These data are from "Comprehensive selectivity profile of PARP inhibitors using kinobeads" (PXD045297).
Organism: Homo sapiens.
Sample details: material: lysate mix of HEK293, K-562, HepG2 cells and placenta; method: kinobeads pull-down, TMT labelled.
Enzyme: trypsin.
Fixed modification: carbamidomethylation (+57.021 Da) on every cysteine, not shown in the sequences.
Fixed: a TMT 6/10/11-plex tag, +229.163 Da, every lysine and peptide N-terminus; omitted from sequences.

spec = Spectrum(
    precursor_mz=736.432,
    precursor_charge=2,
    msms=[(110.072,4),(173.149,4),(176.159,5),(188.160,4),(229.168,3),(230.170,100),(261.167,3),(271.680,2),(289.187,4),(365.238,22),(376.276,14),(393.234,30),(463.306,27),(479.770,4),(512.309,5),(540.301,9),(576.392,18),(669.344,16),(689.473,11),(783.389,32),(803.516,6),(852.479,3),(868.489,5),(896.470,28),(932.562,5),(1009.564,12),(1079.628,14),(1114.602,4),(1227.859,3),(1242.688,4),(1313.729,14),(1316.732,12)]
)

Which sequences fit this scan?
YFENLLSK [99%]

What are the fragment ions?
[(230.170, "tag ion"), (365.238, "a_1"), (376.276, "y_1"), (393.234, "b_1"), (463.306, "y_2"), (512.309, "a_2"), (540.301, "b_2"), (576.392, "y_3"), (669.344, "b_3"), (689.473, "y_4"), (783.389, "b_4"), (803.516, "y_5"), (896.470, "b_5"), (932.562, "y_6"), (1009.564, "b_6"), (1079.628, "y_7")]